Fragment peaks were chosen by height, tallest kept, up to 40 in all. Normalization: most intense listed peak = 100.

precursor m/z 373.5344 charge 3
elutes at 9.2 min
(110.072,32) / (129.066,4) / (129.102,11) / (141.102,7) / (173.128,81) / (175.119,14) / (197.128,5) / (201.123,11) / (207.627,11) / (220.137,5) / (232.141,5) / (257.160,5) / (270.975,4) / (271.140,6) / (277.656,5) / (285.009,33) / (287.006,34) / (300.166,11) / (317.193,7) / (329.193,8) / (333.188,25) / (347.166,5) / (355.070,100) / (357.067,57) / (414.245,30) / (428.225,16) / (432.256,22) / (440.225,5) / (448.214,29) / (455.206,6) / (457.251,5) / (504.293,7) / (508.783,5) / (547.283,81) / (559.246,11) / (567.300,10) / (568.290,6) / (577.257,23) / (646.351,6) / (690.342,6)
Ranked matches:
1) HM(+15.99)AVLHPAAR (firm)
Modified residues: oxidation on M2; Molecular formula: C48H79N17O12S; Theoretical neutral mass: 1117.5815 Da; Precursor error: -0.1 ppm; Cleavages seen: 5 of 9; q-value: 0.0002; Source protein: T-complex protein 1 subunit delta (A0A0F7SVP9); Organism: Phaffia rhodozyma; Precursor neutral mass: 1117.581 Da; Residues the ladder does not order: H1-V4
Interpreted peaks: 175.12 y1, 317.19 y3, 414.25 y4, 207.63 y4++, 455.21 b4, 568.29 b5, 300.17 y3-NH3, 504.29 b5-CH4SO, 110.07 H immonium

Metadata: The origin of the sample is Phaffia rhodozyma. Sample details: strain: CBS 6938; genotype: wild type; material: cells; time: 12 h culture; extract: K-ε-GG ubiquitin remnant peptide enrichment. For digestion, trypsin was used. Instrument: Q Exactive HF-X, HCD.